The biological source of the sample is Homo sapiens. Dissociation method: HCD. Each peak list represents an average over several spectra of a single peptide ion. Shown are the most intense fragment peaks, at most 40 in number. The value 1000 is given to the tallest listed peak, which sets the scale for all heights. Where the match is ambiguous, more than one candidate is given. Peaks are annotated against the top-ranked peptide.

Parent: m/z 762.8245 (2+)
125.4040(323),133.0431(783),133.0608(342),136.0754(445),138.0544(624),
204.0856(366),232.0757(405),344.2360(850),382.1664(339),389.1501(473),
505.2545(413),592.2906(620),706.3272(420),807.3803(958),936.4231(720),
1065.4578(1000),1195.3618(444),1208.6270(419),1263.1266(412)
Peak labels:
y4 505.2545
y5 +S 592.2906
y6 +N 706.3272
y7 +T 807.3803
y8 +E 936.4231
y9 +E 1065.4578
b3 +LDC[Carbamidomethyl] 389.1501
int. C[Carbamidomethyl]A 232.0757
imm. C(cam) 133.0431
Suggested sequence: LDC[Carbamidomethyl]AEETNSAVC[Carbamidomethyl]R
Certainty: 0.99
Calculated monoisotopic mass: 1523.6344 Da; Protein match: Sulfhydryl oxidase 1 (QSOX1, O00391); Protein positions: 99-111; Taxon: Homo sapiens; Order not shown by the fragments: L1-C3, A10-R13